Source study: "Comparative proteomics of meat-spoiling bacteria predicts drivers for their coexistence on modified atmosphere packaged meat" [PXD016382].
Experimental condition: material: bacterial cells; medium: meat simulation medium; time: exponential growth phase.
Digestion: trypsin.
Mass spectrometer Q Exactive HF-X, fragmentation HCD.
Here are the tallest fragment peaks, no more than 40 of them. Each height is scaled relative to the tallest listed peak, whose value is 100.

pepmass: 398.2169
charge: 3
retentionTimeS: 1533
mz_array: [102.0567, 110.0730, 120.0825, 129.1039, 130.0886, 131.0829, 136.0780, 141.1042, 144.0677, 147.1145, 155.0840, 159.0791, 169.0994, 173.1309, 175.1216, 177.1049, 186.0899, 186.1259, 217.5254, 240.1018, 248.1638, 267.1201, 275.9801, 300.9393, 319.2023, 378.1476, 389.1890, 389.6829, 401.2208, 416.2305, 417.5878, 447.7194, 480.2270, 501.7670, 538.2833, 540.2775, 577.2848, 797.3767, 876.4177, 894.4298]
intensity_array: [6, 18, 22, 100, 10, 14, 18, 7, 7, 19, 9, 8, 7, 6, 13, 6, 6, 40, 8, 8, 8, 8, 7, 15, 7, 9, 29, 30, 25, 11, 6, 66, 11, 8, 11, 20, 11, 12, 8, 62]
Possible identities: {"LGKPGYEEATK": "99%"}
Modifications: none
Backbone bonds with an ion: 7 of 10
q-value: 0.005
Cleavage: one end was not made by the enzyme
Matched peaks:
E immonium: 102.0567
y1-H2O: 129.1039
y1-NH3: 130.0886
Y immonium: 136.0780
b3-H2O 2+: 141.1042
y1: 147.1145
y2: 248.1638
y3: 319.2023
y8 2+: 447.7194
y10 2+: 540.2775
y5: 577.2848
y7: 797.3767
y8-H2O: 876.4177
y8: 894.4298